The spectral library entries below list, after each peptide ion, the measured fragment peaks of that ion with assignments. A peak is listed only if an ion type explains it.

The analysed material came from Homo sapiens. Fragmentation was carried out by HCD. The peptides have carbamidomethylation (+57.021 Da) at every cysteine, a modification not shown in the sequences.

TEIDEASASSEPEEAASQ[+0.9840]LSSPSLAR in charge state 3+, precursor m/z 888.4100
175.118	9	y1
227.101	18	int. EP
231.096	18	b2
245.076	6	int. DE
356.142	25	int. EPE
427.181	17	int. PEEA
543.323	51	y5
588.249	6	b5
630.355	63	y6
659.285	8	b6
717.388	100	y7
746.320	5	b7
763.379	5	y15-H2O^2
817.344	8	b8
830.469	48	y8
904.395	7	b9
959.519	23	y9
1046.548	40	y10
1102.448	6	b11-H2O
1117.573	20	y11
1120.457	18	b11
1188.606	23	y12
Posterior probability: 99%